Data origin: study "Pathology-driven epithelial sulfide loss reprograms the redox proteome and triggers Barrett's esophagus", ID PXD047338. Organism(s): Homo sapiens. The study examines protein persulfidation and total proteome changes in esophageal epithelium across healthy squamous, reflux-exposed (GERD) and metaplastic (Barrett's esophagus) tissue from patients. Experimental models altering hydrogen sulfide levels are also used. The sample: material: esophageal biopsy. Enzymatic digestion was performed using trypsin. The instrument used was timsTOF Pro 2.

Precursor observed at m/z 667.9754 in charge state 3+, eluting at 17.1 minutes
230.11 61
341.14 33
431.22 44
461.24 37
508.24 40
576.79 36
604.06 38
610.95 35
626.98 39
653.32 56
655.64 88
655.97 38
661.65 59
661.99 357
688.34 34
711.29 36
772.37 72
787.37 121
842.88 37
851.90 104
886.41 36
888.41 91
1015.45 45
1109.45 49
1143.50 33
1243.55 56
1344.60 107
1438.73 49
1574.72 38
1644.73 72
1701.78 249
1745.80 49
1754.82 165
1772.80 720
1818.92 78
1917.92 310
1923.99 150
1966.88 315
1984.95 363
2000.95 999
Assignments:
  461.24 y4
  772.37 y7 +SSH
  1015.45 y9 +QD
  1243.55 y11 +VE
  1344.60 y12 +T
  787.37 y14++ +TQ
  1644.73 y15 +A
  1701.78 y16 +G
  1772.80 y17 +A
  230.11 b2 +TQ
  842.88 y16-NH3++
  1754.82 y17-H2O
  341.14 b4-NH3
  661.99 precursor-H2O+++
Plausible peptides: {"TQAGATQTVEQDSSHQTGR": "99%"}
Modifications: none
Elemental formula: C78H128N28O34
Calculated monoisotopic mass: 2000.9148 Da
Error: -5.2 ppm
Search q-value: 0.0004
Protein's organism: Homo sapiens
Residues the ladder does not order: T1-Q2, T6-Q7, V9-E10, Q11-D12, S13-H15, Q16-R19